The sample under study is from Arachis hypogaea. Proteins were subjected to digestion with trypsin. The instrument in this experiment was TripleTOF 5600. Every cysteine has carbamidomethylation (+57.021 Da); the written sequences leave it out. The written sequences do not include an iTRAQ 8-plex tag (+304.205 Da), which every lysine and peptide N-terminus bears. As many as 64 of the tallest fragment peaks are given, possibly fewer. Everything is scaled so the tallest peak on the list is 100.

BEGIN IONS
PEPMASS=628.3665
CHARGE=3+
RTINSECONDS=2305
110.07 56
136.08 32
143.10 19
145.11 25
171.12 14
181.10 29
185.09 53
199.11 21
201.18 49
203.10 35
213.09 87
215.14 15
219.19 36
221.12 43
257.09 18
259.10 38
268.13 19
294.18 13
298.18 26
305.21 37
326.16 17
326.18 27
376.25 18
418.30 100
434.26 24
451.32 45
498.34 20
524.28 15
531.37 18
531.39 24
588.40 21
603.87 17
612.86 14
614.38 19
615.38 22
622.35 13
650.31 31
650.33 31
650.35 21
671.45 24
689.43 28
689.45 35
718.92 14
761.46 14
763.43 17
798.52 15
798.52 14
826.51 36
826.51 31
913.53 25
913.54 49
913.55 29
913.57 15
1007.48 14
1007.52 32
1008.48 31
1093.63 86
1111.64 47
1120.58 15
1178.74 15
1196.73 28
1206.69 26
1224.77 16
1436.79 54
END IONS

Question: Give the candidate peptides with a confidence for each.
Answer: IIGTHSPTIPDILTT
Confidence: 99%

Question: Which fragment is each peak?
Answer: 221.12 (y2), 418.30 (b1), 531.39 (b2), 588.40 (b3), 689.45 (b4), 826.51 (b5), 913.54 (b6), 1111.64 (b8), 612.86 (b9^2), 1436.79 (b11), 203.10 (y2-H2O), 671.45 (b4-H2O), 1093.63 (b8-H2O), 1206.69 (b9-H2O), 603.87 (b9-H2O^2), 798.52 (a5), 622.35 (prec-H2O^3), 110.07 (imm(H)), 305.21 (cleaved tag)

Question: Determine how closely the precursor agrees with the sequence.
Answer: The mass error is +3.1 ppm, as the calculated m/z is 628.3646.

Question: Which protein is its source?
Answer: Phospholipase D (Ahy_Scaffold1g107167, A0A444WUT3), residues 863 to 877.

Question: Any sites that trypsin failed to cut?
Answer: No missed cleavages.

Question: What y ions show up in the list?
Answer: y2.